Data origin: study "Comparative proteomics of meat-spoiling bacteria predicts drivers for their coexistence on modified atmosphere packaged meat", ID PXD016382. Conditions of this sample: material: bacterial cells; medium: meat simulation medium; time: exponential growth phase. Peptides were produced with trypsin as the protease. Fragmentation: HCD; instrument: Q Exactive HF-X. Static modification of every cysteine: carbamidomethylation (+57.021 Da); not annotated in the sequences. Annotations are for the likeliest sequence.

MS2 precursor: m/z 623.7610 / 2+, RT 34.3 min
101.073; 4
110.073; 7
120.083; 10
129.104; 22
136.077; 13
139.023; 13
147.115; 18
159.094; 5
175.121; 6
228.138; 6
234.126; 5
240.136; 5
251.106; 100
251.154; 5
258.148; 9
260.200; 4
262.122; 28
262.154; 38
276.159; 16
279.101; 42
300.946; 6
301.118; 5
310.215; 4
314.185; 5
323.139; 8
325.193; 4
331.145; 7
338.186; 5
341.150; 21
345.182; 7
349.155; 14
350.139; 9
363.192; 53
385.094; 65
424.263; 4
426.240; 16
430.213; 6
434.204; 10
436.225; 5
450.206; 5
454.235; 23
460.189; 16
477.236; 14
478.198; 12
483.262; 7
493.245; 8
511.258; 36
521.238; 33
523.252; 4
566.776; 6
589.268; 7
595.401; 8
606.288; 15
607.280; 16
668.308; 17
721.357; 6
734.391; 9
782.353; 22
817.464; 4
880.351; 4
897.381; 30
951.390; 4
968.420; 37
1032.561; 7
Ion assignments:
a2 251.106
b2 279.101
y2 262.154
y9 968.420
y5 521.238
y8 897.381
y7 782.353
y6 668.308
NFS internal 349.155
Y immonium 136.077
y4 434.204
F immonium 120.083
b3 350.139
NFS-H2O internal 331.145
y1 175.121
ADN internal 301.118
y9-NH3 951.390
y8-NH3 880.351
Candidate: DYADNFSGDSR (prob. 0.99)
Modifications: none
Molecular formula: C51H71N15O22
Precursor error: +14.1 ppm
Intensity explained: 42%
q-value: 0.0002
Protein: Glucokinase (RAK27_06255, A0AAW9JSJ6)
Protein positions: 199-209
Protein's organism: Carnobacterium maltaromaticum
Precursor neutral mass: 1245.507 Da
Stretches of unproven order: D1-Y2, G8-D9